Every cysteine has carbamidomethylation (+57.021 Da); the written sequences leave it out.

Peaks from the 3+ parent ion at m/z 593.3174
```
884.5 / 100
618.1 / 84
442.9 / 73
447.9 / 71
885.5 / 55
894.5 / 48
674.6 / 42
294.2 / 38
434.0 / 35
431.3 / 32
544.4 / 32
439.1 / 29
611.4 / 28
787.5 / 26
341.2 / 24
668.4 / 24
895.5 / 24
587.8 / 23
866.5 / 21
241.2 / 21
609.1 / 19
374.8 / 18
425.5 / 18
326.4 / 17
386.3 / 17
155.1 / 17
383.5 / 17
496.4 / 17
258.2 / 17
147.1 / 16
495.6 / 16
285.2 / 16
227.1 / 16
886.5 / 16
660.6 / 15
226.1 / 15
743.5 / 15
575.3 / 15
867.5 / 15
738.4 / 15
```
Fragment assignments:
147.1,y1 +K
294.2,y2 +F
431.3,y3 +H
544.4,y4 +I
787.5,y7 +GAD
884.5,y8 +P
442.9,y8^2+
258.2,b2 +TR
386.3,b3 +K
611.4,b5 +PQ
668.4,b6 +G
383.5,b7^2+ +P
894.5,b8 +E
447.9,b8^2+
496.4,b9^2+ +P
618.1,b12^2+ +GAD
674.6,b13^2+ +I
434.0,y8-H2O^2+
575.3,y11-H2O^2+
241.2,b2-NH3
866.5,y8-H2O or a8
885.5,y8 iso1
895.5,b8 iso1
First choice: TRKPQGPEPGADIHFK, 99%
Formula: C79H124N24O23
Calculated monoisotopic mass: 1776.9271 Da
Share of listed intensity explained: 74%
Bonds covered: 11 of 15
Protein: Chaperone protein DNAJ, putative (Tb09.211.0330, Q38EC6)
Location: 68-83
Precursor neutral mass: 1776.930 Da
Residues whose order the peaks leave open: T1-R2, P4-Q5, G10-D12

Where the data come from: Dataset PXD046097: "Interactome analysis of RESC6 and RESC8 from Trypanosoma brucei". Sample origin: Trypanosoma brucei. Sample details: strain: procyclic form 29-13; material: mitochondrial extract; extract: streptavidin pulldown of biotinylated proteins; genotype: RESC6-TurboID, RESC14 RNAi. Digestion protease: trypsin. Acquisition: HCD on Orbitrap Fusion Lumos. Expect fragment mass errors of up to 0.5 m/z.